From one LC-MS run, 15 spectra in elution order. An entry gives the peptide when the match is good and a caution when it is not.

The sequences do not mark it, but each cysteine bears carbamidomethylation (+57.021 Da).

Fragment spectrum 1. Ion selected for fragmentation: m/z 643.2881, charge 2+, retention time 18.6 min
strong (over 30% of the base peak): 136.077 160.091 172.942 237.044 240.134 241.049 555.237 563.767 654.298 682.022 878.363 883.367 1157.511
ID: [-17.0265]-QKYDNVYGCR (fairly confident)
PTMs: cyclisation to pyroglutamate on the N-terminus
Mass error: +4.6 ppm
Explained intensity: 54%
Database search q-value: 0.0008
Ion assignments:
* 136.08 = imm(Y)
* 240.13 = b2
* 555.24 = y4
* 654.30 = y5
* 883.37 = y7
* 1157.51 = y9-NH3

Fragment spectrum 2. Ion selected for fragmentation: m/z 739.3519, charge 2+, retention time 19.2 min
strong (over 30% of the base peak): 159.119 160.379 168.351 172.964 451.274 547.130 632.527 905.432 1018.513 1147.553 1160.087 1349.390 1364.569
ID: IGCELNTNDTVNK (fairly confident)
PTMs: only the fixed ones
Mass error: +0.9 ppm
Explained intensity: 36%
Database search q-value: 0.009
Ion assignments:
* 905.43 = y8
* 1018.51 = y9
* 1147.55 = y10

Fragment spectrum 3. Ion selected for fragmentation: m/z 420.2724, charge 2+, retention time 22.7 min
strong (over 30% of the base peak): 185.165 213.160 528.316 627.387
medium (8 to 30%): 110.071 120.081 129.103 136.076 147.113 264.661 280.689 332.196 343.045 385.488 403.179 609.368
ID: VLVPVNAK (confident)
PTMs: none
Mass error: +3.1 ppm
Explained intensity: 78%
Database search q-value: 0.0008
Ion assignments:
* 129.10 = y1-H2O
* 147.11 = y1
* 185.17 = a2
* 213.16 = b2
* 264.66 = y5++
* 332.20 = y3
* 528.32 = y5
* 627.39 = y6

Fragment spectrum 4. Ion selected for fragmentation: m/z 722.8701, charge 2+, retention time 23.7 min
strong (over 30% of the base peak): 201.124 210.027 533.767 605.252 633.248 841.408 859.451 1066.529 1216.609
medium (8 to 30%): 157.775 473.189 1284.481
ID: DIDELAERENLK (fairly confident)
PTMs: none
Mass error: +3.5 ppm
Explained intensity: 42%
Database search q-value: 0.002
Ion assignments:
* 201.12 = a2
* 473.19 = b4
* 859.45 = y7
* 1216.61 = y10

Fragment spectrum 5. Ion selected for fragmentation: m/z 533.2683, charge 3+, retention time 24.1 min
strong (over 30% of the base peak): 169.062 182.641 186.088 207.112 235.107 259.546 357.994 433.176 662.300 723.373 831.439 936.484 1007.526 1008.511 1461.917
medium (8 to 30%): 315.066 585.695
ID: ANEYIANVDGEFKK (fairly confident)
PTMs: none
Mass error: +2.9 ppm
Explained intensity: 43%
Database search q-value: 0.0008
Ion assignments:
* 169.06 = b2-NH3
* 186.09 = b2
* 723.37 = y6
* 936.48 = y8
* 1007.53 = y9

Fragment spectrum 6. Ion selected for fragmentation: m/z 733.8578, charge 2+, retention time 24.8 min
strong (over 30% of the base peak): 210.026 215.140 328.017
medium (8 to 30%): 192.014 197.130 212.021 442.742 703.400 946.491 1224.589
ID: EIYDNEGISGIEK (fairly confident)
PTMs: none
Mass error: +5.0 ppm
Explained intensity: 39%
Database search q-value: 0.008
Ion assignments:
* 215.14 = a2
* 703.40 = y7
* 946.49 = y9
* 1224.59 = y11

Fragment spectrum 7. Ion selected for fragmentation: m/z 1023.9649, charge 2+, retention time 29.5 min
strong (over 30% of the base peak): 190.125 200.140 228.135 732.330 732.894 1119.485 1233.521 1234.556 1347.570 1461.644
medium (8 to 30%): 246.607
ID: NIETQDLNLNCPCWNR (fairly confident)
PTMs: only the fixed ones
Mass error: +5.1 ppm
Explained intensity: 67%
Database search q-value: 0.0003
Ion assignments:
* 200.14 = a2
* 228.14 = b2
* 732.33 = y5
* 1119.49 = y8
* 1233.52 = y9
* 1461.64 = y11

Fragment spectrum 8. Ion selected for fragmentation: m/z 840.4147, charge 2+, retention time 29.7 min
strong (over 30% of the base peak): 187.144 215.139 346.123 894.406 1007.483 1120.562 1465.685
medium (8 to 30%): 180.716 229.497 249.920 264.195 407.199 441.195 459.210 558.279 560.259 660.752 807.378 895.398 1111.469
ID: TLTDEILSTNNAMEK (fairly confident)
PTMs: none
Mass error: +3.9 ppm
Explained intensity: 72%
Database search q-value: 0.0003
Ion assignments:
* 187.14 = a2
* 215.14 = b2
* 346.12 = TDE internal
* 407.20 = y3
* 459.21 = LTDE internal
* 560.26 = b5
* 807.38 = y7
* 894.41 = y8
* 1007.48 = y9
* 1120.56 = y10
* 1465.69 = y13

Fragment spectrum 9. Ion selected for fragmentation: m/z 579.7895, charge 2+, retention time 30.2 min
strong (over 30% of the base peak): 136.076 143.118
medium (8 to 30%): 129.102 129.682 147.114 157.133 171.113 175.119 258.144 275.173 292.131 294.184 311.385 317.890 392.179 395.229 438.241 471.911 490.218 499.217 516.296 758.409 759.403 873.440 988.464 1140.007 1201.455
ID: GLDDSLYTFK (confident)
PTMs: none
Mass error: +3.4 ppm
Explained intensity: 60%
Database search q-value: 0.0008
Ion assignments:
* 129.10 = y1-H2O
* 136.08 = imm(Y)
* 143.12 = a2
* 147.11 = y1
* 171.11 = b2
* 258.14 = a3
* 294.18 = y2
* 395.23 = y3
* 758.41 = y6
* 873.44 = y7
* 988.46 = y8

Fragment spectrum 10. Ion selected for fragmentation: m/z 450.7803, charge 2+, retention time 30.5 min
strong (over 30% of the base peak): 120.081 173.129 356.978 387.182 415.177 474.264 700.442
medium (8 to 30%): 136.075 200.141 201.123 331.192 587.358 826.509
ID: SILIEGLR (fairly confident)
PTMs: none
Mass error: +2.3 ppm
Explained intensity: 51%
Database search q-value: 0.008
Ion assignments:
* 173.13 = a2
* 201.12 = b2
* 474.26 = y4
* 587.36 = y5
* 700.44 = y6

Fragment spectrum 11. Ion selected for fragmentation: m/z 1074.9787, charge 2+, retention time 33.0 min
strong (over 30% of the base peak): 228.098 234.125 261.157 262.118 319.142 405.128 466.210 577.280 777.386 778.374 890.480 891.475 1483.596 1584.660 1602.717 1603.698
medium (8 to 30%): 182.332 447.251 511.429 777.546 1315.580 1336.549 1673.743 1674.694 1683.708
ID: NFGFVTFNNSEDAENAMNK (fairly confident)
PTMs: none
Mass error: +9.8 ppm
Explained intensity: 45%
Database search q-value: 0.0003
Ion assignments:
* 234.13 = a2
* 261.16 = y2
* 262.12 = b2
* 319.14 = b3
* 466.21 = b4
* 577.28 = y5
* 1336.55 = y12
* 1483.60 = y13
* 1584.66 = y14
* 1683.71 = y15

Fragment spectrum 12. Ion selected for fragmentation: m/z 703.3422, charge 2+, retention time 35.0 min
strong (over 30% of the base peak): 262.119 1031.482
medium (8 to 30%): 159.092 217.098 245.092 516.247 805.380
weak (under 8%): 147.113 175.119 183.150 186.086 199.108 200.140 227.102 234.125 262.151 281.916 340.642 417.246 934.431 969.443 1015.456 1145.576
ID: FNIPEWSDIER (confident)
PTMs: none
Mass error: +1.8 ppm
Explained intensity: 84%
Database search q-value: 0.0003
Ion assignments:
* 159.09 = imm(W)
* 175.12 = y1
* 199.11 = PE-CO internal
* 227.10 = PE internal
* 234.13 = a2
* 245.09 = b2-NH3
* 262.12 = b2
* 417.25 = y3
* 516.25 = y8++
* 805.38 = y6
* 934.43 = y7
* 1031.48 = y8

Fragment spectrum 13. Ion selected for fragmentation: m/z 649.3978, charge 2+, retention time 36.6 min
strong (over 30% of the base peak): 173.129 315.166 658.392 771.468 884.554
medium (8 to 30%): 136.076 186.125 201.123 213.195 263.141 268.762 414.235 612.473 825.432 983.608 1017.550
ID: SLNVLLPTAITR (fairly confident)
PTMs: none
Mass error: +3.5 ppm
Explained intensity: 73%
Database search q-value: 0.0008
Ion assignments:
* 173.13 = a2
* 201.12 = b2
* 315.17 = b3
* 414.24 = b4
* 658.39 = y6
* 771.47 = y7
* 884.55 = y8
* 983.61 = y9

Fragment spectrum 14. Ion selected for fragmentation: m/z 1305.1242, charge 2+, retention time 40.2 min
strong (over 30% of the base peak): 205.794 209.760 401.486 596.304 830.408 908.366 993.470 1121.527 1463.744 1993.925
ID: FGGLLEGNMDINNLQYSFGGAYTK (tentative)
Ion assignments:
* 596.30 = y6
* 830.41 = y8
* 993.47 = y9
* 1121.53 = y10

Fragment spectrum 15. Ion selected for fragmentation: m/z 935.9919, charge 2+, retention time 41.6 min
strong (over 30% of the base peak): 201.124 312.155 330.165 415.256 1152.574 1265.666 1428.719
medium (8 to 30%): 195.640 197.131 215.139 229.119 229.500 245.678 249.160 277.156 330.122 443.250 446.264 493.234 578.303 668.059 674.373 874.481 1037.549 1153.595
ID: LTDIYIDYTVVEDLAK (confident)
PTMs: none
Mass error: +4.3 ppm
Explained intensity: 81%
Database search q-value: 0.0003
Ion assignments:
* 197.13 = b2-H2O
* 201.12 = y2-NH3
* 215.14 = b2
* 229.12 = DI internal
* 249.16 = IY-CO internal
* 277.16 = IY internal
* 312.16 = b3-H2O
* 330.17 = b3
* 415.26 = a4
* 443.25 = b4
* 446.26 = y4
* 674.37 = y6
* 874.48 = y8
* 1037.55 = y9
* 1152.57 = y10
* 1265.67 = y11
* 1428.72 = y12

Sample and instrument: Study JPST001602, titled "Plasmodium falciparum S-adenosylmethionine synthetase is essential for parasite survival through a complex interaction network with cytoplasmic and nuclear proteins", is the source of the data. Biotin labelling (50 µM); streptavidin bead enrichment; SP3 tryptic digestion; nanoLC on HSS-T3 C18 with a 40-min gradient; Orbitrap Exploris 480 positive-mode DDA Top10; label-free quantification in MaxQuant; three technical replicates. Recorded for this sample: organism: Plasmodium falciparum; strain: NF54; extract: streptavidin pull-down of biotinylated proteins; method: nanoLC-MS/MS Orbitrap Exploris 480 DDA positive mode. The peptides come from proteins digested with trypsin. Note that fragmentation was by HCD.